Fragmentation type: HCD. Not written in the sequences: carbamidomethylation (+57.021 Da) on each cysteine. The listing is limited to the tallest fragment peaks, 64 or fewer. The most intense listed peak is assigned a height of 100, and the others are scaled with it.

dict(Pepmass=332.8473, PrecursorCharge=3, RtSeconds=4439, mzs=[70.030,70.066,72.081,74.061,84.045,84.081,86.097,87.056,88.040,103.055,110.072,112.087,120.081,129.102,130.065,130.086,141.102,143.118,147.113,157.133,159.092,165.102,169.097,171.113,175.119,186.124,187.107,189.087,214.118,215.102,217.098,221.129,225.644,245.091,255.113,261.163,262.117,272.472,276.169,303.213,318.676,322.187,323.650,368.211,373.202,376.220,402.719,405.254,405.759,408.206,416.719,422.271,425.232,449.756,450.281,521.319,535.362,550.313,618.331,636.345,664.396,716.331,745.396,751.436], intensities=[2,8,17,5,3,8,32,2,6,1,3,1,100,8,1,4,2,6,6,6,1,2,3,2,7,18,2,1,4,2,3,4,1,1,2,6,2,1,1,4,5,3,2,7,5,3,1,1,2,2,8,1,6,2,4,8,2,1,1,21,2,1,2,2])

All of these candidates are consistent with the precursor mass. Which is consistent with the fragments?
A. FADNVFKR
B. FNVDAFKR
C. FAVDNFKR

Answer B: FNVDAFKR. Counting the matched b and y ions gives 5 for A, 11 for B and 5 for C.

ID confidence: high
Ions assigned: 120.081 imm(F) | 636.345 y5 | 186.124 internal NV-28 | 72.081 imm(V) | 416.719 y7-17^2 | 521.319 y4 | 84.081 imm(K-17) | 175.119 y1 | 368.211 y6^2 | 88.040 imm(D) | 261.163 y4^2 | 425.232 y7^2 | 318.676 y5^2 | 450.281 y3 | 214.118 internal NV | 303.213 y2 | 262.117 b2 | 87.056 imm(N) | 187.107 internal VD-28 | 215.102 internal VD | 245.091 b2-17 | 276.169 internal FK | 112.087 imm(R-17) | 618.331 y5-18 | 225.644 y3^2